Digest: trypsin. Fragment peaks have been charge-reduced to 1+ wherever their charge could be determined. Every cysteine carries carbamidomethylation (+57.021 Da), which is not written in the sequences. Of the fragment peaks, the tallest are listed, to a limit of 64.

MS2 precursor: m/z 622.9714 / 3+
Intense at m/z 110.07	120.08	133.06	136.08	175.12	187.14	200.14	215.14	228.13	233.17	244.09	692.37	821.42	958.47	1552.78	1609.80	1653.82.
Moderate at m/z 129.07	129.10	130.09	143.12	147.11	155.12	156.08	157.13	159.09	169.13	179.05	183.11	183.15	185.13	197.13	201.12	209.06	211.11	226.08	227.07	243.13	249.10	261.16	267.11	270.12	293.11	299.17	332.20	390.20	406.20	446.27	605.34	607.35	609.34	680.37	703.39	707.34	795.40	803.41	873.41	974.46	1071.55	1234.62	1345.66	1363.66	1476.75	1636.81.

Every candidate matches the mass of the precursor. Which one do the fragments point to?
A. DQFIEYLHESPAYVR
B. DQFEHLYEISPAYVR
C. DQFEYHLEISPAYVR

Answer: A
Number of matched b and y ions: 10 for A, 5 for B and 5 for C.

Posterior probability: 99%
Fragment ions: Imm-H 110.07, Imm-F 120.08, Imm-Y 136.08, y1 175.12, b2-H2O 226.08, b2-NH3 227.07, b2 244.09, int(FIE) 390.20, int(IEY) 406.20, y5 605.34, y6 692.37, y7-H2O 803.41, y7 821.42, y8 958.47, y9 1071.55, y10 1234.62, y11-H2O 1345.66, y11 1363.66, y12 1476.75